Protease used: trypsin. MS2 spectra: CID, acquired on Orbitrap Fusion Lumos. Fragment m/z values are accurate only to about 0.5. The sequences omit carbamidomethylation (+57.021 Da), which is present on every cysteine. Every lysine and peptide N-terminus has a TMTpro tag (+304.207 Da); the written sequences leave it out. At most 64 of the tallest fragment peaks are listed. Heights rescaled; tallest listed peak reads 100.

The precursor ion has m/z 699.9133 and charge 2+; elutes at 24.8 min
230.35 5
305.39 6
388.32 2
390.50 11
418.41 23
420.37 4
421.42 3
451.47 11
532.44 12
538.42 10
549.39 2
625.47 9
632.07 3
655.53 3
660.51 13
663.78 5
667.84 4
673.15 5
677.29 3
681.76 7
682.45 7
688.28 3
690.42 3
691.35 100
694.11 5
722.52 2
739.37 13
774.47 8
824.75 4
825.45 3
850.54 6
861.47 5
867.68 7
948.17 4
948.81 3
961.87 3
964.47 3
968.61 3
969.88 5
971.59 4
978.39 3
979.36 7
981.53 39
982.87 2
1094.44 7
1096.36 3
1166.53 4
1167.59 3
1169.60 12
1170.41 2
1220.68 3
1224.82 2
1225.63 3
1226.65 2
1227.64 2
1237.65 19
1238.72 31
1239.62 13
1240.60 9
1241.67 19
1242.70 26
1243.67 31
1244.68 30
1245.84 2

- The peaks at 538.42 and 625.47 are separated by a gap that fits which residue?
  The distance between the peaks is 87.05, which fits the residue mass of serine (S), 87.03.

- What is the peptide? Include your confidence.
  INQNSSK (firm, 99%)

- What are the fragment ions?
  a_1 = 390.50 | b_1 = 418.41 | y_1 = 451.47 | b_2 = 532.44 | y_2 = 538.42 | y_3 = 625.47 | b_3 = 660.51 | precursor-H2O 2+ = 691.35 | y_4-NH3 = 722.52 | y_4 = 739.37 | b_4 = 774.47 | y_5-NH3 = 850.54 | b_5 = 861.47 | y_5 = 867.68 | y_6 = 981.53

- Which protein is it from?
  tRNA (guanine(6)-N(2))-methyltransferase THUMP3 (THUMPD3, Q9BV44), residues 149 to 155.